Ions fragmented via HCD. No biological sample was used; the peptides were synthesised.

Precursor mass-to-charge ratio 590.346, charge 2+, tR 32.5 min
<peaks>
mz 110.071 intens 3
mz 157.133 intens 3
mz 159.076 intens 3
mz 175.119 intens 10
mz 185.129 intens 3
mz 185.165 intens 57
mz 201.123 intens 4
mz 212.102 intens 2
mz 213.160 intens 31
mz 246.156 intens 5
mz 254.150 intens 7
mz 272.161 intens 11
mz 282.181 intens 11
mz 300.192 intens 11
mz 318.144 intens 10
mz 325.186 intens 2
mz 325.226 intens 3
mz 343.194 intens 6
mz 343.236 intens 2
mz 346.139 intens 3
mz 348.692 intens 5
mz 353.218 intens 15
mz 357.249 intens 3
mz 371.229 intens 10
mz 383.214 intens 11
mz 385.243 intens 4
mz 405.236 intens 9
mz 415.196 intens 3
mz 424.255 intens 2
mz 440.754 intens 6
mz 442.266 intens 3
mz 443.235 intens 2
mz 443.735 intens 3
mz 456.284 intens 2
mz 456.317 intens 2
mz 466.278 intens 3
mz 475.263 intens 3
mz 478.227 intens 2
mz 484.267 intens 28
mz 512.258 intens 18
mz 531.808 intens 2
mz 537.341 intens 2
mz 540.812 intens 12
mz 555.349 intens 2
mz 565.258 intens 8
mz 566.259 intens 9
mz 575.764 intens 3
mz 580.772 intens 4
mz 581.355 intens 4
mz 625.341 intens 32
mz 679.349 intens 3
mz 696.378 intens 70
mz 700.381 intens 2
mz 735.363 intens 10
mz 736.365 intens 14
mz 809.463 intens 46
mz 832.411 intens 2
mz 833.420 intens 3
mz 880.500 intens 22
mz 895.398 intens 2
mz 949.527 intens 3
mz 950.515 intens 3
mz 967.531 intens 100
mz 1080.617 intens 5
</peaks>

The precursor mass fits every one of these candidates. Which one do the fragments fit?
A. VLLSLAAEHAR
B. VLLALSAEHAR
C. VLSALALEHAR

Option: C; peptide: VLSALALEHAR. b and y ion matches: 9 for A, 9 for B and 19 for C.

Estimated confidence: 0.99
Peak labels: y9 (967.531); y6 (696.378); a2 (185.165); y7 (809.463); y5 (625.341); b2 (213.160); y9++ (484.267); y8 (880.500); y4 (512.258); b4-H2O (353.218); y10++ (540.812); y3 (383.214); int LSA (272.161); b3 (300.192); b3-H2O (282.181); y1 (175.119); b4 (371.229); y7++ (405.236); int LSA-H2O (254.150); y8++ (440.754); y10 (1080.617); y6++ (348.692); y2 (246.156); int LS (201.123); int LSAL (385.243); int AL (185.129); imm(H) (110.071); y9-H2O++ (475.263); y6-NH3 (679.349); int AL-CO (157.133); int SA (159.076); y9-H2O (949.527); y10-H2O++ (531.808); a4 (343.236); b6 (555.349); b6-H2O (537.341)